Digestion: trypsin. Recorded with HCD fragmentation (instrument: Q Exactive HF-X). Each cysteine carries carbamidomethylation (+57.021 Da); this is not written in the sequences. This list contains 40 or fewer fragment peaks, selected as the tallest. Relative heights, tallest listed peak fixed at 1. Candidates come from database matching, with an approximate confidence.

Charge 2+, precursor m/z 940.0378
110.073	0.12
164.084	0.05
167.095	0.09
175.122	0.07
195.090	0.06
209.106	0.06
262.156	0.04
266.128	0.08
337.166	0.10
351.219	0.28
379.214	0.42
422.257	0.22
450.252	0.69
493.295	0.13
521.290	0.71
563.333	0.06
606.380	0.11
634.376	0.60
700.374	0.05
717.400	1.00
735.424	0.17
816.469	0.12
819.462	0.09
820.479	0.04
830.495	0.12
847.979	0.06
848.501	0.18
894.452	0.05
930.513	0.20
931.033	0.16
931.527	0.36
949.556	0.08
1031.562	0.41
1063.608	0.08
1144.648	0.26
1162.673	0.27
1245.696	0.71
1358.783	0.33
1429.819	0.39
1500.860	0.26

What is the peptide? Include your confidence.
ALGHAAITLTNVPGSTLSR
Chance of being right: 99%

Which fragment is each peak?
- 110.073: H immonium
- 167.095: internal-GH-CO
- 175.122: y1+
- 195.090: internal-GH
- 209.106: internal-HA
- 262.156: y2+
- 266.128: internal-GHA
- 337.166: internal-GHAA
- 351.219: a4+
- 379.214: b4+
- 422.257: a5+
- 450.252: b5+
- 493.295: a6+
- 521.290: b6+
- 606.380: a7+
- 634.376: b7+
- 700.374: y7-NH3+
- 717.400: y7+
- 735.424: b8+
- 816.469: y8+
- 819.462: y16++
- 830.495: b9-H2O+
- 847.979: y17++
- 930.513: y9+
- 931.033: prec-H2O++
- 931.527: prec-NH3++
- 949.556: b10+
- 1031.562: y10+
- 1063.608: b11+
- 1144.648: y11+
- 1162.673: b12+
- 1245.696: y12+
- 1358.783: y13+
- 1429.819: y14+
- 1500.860: y15+